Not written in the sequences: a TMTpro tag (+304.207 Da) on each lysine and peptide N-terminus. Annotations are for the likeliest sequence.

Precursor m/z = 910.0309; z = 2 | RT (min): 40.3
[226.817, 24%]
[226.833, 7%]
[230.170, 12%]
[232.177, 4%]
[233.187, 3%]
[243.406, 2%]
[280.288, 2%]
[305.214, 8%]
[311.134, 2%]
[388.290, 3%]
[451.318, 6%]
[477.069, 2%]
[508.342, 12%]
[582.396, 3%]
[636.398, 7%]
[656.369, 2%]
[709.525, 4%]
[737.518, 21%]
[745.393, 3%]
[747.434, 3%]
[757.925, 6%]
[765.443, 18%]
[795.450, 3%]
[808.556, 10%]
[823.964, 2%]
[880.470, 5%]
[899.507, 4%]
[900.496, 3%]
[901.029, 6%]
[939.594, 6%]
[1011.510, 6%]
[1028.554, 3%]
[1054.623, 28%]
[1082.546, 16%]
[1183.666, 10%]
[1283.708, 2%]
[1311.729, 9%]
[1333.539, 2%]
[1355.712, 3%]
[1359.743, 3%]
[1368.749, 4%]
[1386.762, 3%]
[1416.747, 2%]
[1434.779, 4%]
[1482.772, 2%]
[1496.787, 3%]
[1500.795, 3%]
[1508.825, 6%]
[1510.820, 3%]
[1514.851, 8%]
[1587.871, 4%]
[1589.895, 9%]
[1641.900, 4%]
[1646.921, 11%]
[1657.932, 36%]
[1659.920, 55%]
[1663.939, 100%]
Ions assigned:
| m/z | ion |
|---|---|
| 451.32 | y1 |
| 508.34 | y2 |
| 636.40 | y3 |
| 765.44 | y4 |
| 880.47 | y5 |
| 1011.51 | y6 |
| 1082.55 | y7 |
| 737.52 | b1 |
| 808.56 | b2 |
| 939.59 | b3 |
| 1054.62 | b4 |
| 1183.67 | b5 |
| 1311.73 | b6 |
| 656.37 | b6++ |
| 1368.75 | b7 |
| 747.43 | y4-H2O |
| 709.53 | a1 |
| 901.03 | precursor-H2O++ |
| 305.21 | cleaved tag |
Putative peptide: KAMDEQGK [secure]
Modifications: only the fixed ones
Formula: C60[13C]21H138N14[15N]6O23S
Monoisotopic mass: 1818.0491 Da
Precursor mass error: -1.0 ppm
Intensity explained: 34%
Bond coverage: 7 of 7
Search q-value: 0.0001
Precursor neutral mass: 1818.047 Da
Order taken from the database: none

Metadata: The digest was prepared with trypsin. Spectrometer: Orbitrap Fusion Lumos.